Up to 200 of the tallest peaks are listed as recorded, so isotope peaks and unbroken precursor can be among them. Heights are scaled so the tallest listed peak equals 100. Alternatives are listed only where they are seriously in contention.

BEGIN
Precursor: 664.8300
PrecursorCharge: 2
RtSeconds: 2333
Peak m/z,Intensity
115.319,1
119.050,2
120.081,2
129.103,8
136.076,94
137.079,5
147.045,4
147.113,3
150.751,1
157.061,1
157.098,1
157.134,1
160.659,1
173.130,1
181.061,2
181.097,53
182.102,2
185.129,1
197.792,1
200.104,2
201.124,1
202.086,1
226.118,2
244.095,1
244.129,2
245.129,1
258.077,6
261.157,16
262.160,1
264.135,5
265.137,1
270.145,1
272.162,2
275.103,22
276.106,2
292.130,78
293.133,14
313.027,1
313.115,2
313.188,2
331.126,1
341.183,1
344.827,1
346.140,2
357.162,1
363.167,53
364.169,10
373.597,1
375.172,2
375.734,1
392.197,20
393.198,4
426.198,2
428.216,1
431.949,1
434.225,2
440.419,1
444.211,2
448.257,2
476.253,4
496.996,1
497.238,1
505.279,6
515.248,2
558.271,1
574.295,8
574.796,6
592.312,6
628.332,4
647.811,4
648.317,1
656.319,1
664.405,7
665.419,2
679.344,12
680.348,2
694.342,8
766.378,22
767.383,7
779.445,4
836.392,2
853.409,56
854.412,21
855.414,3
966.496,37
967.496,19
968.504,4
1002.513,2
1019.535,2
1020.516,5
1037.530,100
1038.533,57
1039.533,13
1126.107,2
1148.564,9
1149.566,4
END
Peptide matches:
- YQALSSSSIMNK, 0.99
Formula: C56H93N15O20S
Monoisotopic mass: 1327.6442 Da
Precursor mass error: +0.9 ppm
Protein match: Tropomodulin-1 (TMOD1, P28289)
Position in protein: 147-158
Organism: Homo sapiens
Observed mass: 1327.645 Da
Residues whose order the peaks leave open: Y1-Q2
Interpreted peaks:
129.10  y1-H2O
136.08  immonium Y
137.08  immonium Y isotope
147.11  y1
157.13  int. AL-CO
173.13  int. LS-CO
185.13  int. AL
200.10  int. QA
201.12  int. LS
244.13  y2-NH3
261.16  y2
262.16  y2 isotope
264.14  a2
265.14  a2 isotope
272.16  int. ALS
275.10  b2-NH3
276.11  b2-NH3 isotope
292.13  b2
293.13  b2 isotope
313.19  int. QAL
346.14  b3-NH3
363.17  b3
364.17  b3 isotope
375.17  y3-NH3
392.20  y3
393.20  y3 isotope
448.26  a4
476.25  b4
505.28  y4
592.31  y5
656.32  parent-NH3 2+
679.34  y6
680.35  y6 isotope
766.38  y7
767.38  y7 isotope
836.39  y8-NH3
853.41  y8
854.41  y8 isotope
855.41  y8 2nd isotope
966.50  y9
967.50  y9 isotope
968.50  y9 2nd isotope
1037.53  y10
1038.53  y10 isotope
1039.53  y10 2nd isotope
1148.56  y11-NH3
1149.57  y11-NH3 isotope

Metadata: Sample organism: Homo sapiens. Frag. method: HCD.